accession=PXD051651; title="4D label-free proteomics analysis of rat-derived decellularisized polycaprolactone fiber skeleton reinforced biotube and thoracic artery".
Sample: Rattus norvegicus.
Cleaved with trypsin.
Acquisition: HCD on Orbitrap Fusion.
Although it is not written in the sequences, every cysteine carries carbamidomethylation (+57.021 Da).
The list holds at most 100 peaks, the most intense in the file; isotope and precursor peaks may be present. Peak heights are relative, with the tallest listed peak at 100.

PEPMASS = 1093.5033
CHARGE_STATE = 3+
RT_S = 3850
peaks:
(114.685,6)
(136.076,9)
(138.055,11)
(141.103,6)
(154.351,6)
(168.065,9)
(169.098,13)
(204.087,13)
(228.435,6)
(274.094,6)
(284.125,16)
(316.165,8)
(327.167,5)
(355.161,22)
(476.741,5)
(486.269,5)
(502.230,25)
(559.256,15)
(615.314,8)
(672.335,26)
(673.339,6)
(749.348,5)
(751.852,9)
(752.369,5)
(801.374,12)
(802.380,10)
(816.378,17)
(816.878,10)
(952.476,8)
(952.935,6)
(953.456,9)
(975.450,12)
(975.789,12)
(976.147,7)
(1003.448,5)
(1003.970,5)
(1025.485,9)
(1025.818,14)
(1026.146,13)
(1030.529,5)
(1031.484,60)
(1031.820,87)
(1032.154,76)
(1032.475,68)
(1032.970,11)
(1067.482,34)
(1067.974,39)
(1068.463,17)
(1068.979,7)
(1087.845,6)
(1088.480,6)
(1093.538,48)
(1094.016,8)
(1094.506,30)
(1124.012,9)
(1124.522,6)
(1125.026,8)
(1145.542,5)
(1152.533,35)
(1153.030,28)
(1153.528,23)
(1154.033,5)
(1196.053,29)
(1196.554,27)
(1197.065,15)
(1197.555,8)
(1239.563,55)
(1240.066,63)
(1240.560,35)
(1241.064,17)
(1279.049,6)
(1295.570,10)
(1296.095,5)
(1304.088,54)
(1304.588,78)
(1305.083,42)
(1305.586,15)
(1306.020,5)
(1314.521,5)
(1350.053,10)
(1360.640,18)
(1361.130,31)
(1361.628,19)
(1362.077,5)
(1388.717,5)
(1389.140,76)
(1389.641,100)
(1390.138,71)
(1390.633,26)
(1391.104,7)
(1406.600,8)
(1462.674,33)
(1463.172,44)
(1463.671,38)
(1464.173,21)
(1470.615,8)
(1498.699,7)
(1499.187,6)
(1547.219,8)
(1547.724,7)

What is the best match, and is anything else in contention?
ADPAFGLESSGIAGTASDEPERIEESGTEEAR, 0.99

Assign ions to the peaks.
internal-PA-CO 141.103 | internal-PA 169.098 | b3 284.125 | internal-PAF 316.165 | a4 327.167 | b4 355.161 | internal-PAFGL 486.269 | b5 502.230 | b6 559.256 | internal-PAFGLE 615.314 | b7 672.335 | b7 M+1 673.339 | y7 749.348 | y13²⁺ 751.852 | b8 801.374 | b8 M+1 802.380 | y14²⁺ 816.378 | y14²⁺ M+1 816.878 | y17²⁺ 952.935 | b10 975.450 | y18²⁺ 1003.448 | y30³⁺ 1031.484 | y30³⁺ M+1 1031.820 | y30³⁺ M+2 1032.154 | b11 1032.475 | y20²⁺ 1067.482 | y20²⁺ M+1 1067.974 | p-NH3³⁺ 1087.845 | y21²⁺ 1124.012 | y21²⁺ M+1 1124.522 | y21²⁺ M+2 1125.026 | b12 1145.542 | y22²⁺ 1152.533 | y22²⁺ M+1 1153.030 | y22²⁺ M+2 1153.528 | y22²⁺ M+3 1154.033 | y23²⁺ 1196.053 | y23²⁺ M+1 1196.554 | y23²⁺ M+2 1197.065 | y24²⁺ 1239.563 | y24²⁺ M+1 1240.066 | y24²⁺ M+2 1240.560 | y24²⁺ M+3 1241.064 | y25-NH3²⁺ 1295.570 | y25²⁺ 1304.088 | y25²⁺ M+1 1304.588 | y25²⁺ M+2 1305.083 | y25²⁺ M+3 1305.586 | y26²⁺ 1360.640 | y26²⁺ M+1 1361.130 | y26²⁺ M+2 1361.628 | y27²⁺ 1389.140 | y27²⁺ M+1 1389.641 | y27²⁺ M+2 1390.138 | y27²⁺ M+3 1390.633 | y28²⁺ 1462.674 | y28²⁺ M+1 1463.172 | y28²⁺ M+2 1463.671 | y28²⁺ M+3 1464.173